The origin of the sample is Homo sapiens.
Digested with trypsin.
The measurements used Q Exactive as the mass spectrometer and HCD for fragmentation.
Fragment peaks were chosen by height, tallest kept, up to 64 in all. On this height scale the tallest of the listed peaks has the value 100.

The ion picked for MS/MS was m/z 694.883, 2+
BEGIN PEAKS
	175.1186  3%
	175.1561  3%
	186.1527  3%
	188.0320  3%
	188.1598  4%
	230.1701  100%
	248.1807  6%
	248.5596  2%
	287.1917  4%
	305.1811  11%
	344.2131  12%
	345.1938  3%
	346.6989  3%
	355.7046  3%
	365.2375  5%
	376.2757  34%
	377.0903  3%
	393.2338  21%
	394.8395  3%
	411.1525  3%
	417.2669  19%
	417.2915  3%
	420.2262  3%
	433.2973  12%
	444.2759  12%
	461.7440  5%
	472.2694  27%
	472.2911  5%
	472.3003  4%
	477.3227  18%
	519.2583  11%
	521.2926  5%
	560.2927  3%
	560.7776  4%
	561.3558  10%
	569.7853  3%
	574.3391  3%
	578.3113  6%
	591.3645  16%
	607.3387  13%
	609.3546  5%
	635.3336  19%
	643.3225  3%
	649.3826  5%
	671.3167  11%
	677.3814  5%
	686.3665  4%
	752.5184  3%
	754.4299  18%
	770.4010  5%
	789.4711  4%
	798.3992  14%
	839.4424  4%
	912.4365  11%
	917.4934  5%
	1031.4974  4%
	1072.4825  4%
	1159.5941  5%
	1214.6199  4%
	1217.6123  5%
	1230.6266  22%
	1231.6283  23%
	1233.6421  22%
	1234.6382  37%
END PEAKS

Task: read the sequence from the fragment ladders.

With m/z 694.883 and charge 2+, the precursor has a neutral mass of 1387.751 Da.

We read the y series from the C-terminus, starting from water plus a proton (19.018):
y1 376.2757: +357.2579 = K(+229.16)
y2 477.3227: +101.0470 = T
y3 591.3645: +114.0418 = N
y4 754.4299: +163.0654 = Y
y5 917.4934: +163.0635 = Y
From the end of the y ladder to the whole peptide (MH+): 471.27 = a gap that fits N + Q, after taking off the terminal +229.16 (order open)

b ions: N-terminus first, starting mass one proton (1.007):
b1 287.1917: +286.1844 = G with the terminal +229.16
b2 344.2131: +57.0214 = G
b3 472.2694: +128.0563 = Q
b4 635.3336: +163.0642 = Y
b5 798.3992: +163.0656 = Y
b6 912.4365: +114.0373 = N
Gap between the last b ion and the whole peptide (MH+, less water): 458.31 = a gap that fits K(+229.16) + T (order open)

(+229.16)-GGQYYNTK(+229.16) is the matched peptide, and its calculated mass is 1387.750 Da.

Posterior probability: 99%
Assignments: 230.1701 cleaved tag | 287.1917 b1 | 344.2131 b2 | 376.2757 y1 | 444.2759 a3 | 472.2694 b3 | 477.3227 y2 | 574.3391 y3-NH3 | 591.3645 y3 | 607.3387 a4 | 635.3336 b4 | 686.3665 prec-NH3++ | 754.4299 y4 | 770.4010 a5 | 798.3992 b5 | 912.4365 b6 | 917.4934 y5